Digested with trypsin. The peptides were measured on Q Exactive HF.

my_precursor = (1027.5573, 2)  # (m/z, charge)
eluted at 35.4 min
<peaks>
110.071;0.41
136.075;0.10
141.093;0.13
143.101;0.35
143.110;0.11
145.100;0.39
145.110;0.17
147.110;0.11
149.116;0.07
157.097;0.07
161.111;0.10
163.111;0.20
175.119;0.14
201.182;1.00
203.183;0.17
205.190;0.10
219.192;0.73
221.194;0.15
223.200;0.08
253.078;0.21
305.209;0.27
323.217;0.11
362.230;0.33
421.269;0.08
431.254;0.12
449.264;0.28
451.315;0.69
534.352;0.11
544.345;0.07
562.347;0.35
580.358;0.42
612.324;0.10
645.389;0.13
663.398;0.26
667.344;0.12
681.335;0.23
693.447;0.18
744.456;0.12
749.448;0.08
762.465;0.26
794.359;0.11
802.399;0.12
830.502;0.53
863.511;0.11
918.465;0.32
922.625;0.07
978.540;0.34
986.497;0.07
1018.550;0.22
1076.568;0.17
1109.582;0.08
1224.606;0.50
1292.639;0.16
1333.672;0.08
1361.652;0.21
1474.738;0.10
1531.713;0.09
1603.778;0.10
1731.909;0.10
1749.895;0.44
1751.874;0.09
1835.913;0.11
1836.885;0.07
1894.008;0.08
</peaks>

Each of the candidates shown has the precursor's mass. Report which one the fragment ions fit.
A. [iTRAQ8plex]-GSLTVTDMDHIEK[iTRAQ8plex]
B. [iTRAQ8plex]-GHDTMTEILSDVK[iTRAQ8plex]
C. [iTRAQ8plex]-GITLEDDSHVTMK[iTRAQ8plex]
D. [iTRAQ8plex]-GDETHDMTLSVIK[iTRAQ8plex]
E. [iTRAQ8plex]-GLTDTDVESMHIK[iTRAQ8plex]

Best fit: A
In terms of matched b and y ions, the counts are 20 for A, 4 for B, 4 for C, 4 for D and 4 for E.

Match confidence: near certain
Ion assignments:
  110.071 H immonium
  305.209 tag ion
  362.230 b1
  421.269 a2
  431.254 b2-H2O
  449.264 b2
  451.315 y1
  534.352 a3
  562.347 b3
  580.358 y2
  645.389 b4-H2O
  663.398 b4
  681.335 b10^2
  693.447 y3
  744.456 b5-H2O
  762.465 b5
  802.399 b12^2
  830.502 y4
  863.511 b6
  978.540 b7
  1018.550 precursor-H2O^2
  1076.568 y6
  1109.582 b8
  1224.606 b9
  1292.639 y8
  1333.672 a10
  1361.652 b10
  1474.738 b11
  1603.778 b12